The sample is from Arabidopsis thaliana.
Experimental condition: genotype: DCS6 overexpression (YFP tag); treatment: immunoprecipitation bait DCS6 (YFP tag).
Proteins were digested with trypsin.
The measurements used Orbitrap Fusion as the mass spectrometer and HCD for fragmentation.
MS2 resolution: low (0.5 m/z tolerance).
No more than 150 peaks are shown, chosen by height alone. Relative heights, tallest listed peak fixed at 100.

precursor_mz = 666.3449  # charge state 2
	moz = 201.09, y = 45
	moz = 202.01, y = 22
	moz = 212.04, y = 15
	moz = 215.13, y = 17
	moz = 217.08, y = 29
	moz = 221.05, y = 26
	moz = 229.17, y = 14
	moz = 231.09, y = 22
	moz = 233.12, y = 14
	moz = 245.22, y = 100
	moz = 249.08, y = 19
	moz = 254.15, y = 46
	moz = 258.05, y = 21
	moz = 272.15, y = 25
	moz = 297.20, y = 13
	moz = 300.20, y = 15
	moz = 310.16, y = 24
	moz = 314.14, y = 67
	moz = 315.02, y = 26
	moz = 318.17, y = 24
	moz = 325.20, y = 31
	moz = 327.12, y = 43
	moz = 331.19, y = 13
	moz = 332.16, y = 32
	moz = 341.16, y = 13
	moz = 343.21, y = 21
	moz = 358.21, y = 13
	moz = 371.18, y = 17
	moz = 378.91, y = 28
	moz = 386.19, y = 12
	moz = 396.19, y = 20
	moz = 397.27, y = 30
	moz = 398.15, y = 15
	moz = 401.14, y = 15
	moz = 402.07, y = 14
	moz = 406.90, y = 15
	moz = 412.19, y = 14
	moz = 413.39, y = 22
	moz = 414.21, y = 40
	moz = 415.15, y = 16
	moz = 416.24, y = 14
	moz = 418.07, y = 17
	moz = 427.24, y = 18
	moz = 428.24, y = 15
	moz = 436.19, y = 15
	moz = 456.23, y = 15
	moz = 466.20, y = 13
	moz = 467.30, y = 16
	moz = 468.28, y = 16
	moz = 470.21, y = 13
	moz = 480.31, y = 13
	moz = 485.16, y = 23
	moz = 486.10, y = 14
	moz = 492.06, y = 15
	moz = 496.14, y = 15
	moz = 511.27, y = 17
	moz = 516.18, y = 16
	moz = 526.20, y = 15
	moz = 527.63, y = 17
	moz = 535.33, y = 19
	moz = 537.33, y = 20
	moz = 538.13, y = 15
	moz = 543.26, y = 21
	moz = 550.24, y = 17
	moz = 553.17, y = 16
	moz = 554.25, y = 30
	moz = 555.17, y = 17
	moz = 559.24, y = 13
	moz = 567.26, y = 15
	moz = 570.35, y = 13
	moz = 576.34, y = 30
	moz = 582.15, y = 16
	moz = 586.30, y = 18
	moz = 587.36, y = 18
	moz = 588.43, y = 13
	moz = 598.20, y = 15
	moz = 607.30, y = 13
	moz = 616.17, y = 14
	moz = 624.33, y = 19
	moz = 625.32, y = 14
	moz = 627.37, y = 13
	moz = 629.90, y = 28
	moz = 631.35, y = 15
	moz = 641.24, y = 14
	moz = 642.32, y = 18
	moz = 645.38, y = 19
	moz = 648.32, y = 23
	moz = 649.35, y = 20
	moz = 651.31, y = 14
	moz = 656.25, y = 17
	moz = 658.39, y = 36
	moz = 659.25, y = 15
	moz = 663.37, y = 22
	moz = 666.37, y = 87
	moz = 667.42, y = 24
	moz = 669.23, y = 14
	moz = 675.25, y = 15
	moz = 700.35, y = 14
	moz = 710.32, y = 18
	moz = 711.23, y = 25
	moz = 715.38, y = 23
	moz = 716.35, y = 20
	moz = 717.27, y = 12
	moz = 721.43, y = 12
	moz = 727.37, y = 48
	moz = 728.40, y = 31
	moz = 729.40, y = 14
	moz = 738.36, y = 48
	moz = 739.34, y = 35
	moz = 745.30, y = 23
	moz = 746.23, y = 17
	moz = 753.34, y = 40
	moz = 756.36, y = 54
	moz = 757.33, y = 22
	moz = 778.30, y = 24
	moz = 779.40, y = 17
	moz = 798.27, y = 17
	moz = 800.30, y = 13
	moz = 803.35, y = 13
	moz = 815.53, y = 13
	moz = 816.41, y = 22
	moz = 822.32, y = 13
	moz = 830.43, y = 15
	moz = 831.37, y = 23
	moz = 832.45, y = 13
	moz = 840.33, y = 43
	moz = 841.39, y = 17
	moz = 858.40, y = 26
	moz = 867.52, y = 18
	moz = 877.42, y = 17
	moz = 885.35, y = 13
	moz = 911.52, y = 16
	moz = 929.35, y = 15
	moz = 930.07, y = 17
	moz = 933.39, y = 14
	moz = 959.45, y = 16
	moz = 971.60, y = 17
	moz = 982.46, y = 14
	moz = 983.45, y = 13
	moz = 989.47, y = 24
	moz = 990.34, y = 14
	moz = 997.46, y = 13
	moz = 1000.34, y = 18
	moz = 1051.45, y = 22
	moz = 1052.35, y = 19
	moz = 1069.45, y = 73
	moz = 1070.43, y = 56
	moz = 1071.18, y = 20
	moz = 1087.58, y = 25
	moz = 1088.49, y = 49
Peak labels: 245.22 is y2 | 332.16 is y3 | 576.34 is y5 | 663.37 is y6 | 778.30 is y7 | 989.47 is y9 | 272.15 is b3 | 343.21 is b4 | 554.25 is b6 | 669.23 is b7 | 756.36 is b8 | 1087.58 is b11 | 254.15 is b3-H2O | 325.20 is b4-H2O | 651.31 is b7-H2O | 738.36 is b8-H2O | 982.46 is b10-H2O | 1069.45 is b11-H2O | 757.33 is b8 M+1 | 990.34 is y9 M+1 | 1070.43 is b11-H2O M+1
Candidate peptides:
1. LASAPNDSPFSLL (0.99)
Mods: none; Mass error: -1.2 ppm; Peptide ends: one end was not made by the enzyme; Order not fixed by the main ion series: L1-S3, P5-N6, P9-F10